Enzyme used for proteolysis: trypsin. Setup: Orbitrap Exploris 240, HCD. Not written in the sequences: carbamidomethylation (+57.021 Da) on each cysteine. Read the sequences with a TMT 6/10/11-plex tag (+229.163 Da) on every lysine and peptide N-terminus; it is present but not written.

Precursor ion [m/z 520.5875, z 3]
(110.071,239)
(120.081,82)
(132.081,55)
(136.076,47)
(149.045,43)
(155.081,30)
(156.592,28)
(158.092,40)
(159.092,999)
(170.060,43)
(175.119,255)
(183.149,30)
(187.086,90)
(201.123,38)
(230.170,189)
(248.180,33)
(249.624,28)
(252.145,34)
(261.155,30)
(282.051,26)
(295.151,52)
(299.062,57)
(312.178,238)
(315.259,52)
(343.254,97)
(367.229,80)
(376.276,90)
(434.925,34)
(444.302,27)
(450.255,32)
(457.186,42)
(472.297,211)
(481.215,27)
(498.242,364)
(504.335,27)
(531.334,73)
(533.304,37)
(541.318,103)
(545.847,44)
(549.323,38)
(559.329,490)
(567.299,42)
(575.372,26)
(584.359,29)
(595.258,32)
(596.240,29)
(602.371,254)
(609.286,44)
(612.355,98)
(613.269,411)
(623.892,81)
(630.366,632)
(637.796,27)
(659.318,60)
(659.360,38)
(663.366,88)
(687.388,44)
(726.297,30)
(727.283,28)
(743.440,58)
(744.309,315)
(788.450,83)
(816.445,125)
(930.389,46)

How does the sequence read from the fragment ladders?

Since the precursor at m/z 520.5875 has charge 3+, its neutral mass is 1558.741 Da.

With water plus a proton (19.018) as the starting point, the y ladder from the C-terminus reads:
y1 175.119: +156.101 = R
y2 312.178: +137.059 = H
y? 498.242: +186.064 = perhaps W, or A + D, or E + G (order unknown)
y? 613.269: +115.027 = tentatively D
y? 744.309: +131.040 = M
y? 930.389: +186.080 = W
Mass difference, last y ion to MH+: 629.36 = residues left unassigned

Beginning at a proton (1.007), read the b ions from the N-terminus:
b1 343.254: +342.247 = L/I with the terminal +229.16
b2 472.297: +129.043 = E
b3 559.329: +87.032 = S
b4 630.366: +71.037 = A
b5 816.445: +186.079 = W

Together the steps give LESAWM<gap 115.027><gap 186.064>HR, with each open stretch written as its mass. L stands for leucine or isoleucine, which have the same mass.

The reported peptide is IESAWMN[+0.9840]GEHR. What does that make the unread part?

115.027 = N[+0.9840] (calculated 115.027)
186.064 = GE (calculated 186.064)
Calculated mass 1558.740 Da; observed 1558.741 Da.

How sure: 99%
Fragment matches:
175.119,y1 +R
312.178,y2 +H
156.592,y2++
498.242,y4 +GE
249.624,y4++
613.269,y5 +N[+0.9840]
744.309,y6 +M
930.389,y7 +W
343.254,b1 +I
472.297,b2 +E
559.329,b3 +S
630.366,b4 +A
816.445,b5 +W
158.092,y1-NH3
295.151,y2-NH3
481.215,y4-NH3
595.258,y5-H2O
596.240,y5-NH3
726.297,y6-H2O
727.283,y6-NH3
457.186,y7-NH3++
541.318,b3-H2O
612.355,b4-H2O
315.259,a1
444.302,a2
531.334,a3
602.371,a4
788.450,a5
110.071,imm. H
159.092,imm. W
230.170,cleaved tag